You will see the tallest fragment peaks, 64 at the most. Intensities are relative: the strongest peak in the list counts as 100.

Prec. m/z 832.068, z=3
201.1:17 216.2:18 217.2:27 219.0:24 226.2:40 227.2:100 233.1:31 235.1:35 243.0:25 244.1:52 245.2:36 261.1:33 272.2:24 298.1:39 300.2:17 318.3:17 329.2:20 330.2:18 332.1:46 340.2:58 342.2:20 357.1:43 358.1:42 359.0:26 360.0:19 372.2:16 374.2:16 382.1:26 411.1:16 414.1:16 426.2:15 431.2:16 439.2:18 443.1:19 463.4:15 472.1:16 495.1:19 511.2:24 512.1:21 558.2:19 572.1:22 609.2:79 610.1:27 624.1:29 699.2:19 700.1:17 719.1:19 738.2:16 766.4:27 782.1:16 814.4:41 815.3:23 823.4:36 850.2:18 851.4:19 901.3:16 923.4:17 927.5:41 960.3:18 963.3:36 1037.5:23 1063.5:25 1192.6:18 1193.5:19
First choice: M(+15.99)AYELPELPYAYDALEPHIDK (high)
Modifications: oxidation on M1; Chemical formula: C115H168N24O36S; Cleavages seen: 9 of 20; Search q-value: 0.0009; Organism: Bacillus subtilis; Order not fixed by the main ion series: M1-A2, E4-L5, P6-E7, P9-Y12, D13-A14, P17-K21
Fragment matches:
- y5, 609.2
- b8, 963.3
- y14²⁺, 823.4
- b5, 624.1
- y13²⁺, 766.4
- y5 iso1, 610.1
- b3, 382.1
- b2, 219.0
- b4 or y13³⁺, 511.2
- y9, 1037.5
- y4-NH3, 495.1
- y7, 851.4
- b7, 850.2
- b2-H2O, 201.1
- y6, 738.2

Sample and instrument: Organism of origin: Bacillus subtilis subsp. subtilis NCIB 3610 = ATCC 6051 = DSM 10. Conditions of this sample: strain: NCIB 3610; material: pellicle biofilm cells; time: 28 h. Proteins were proteolysed with trypsin. Precursor fragmentation: HCD. Fragment m/z values are accurate only to about 0.5.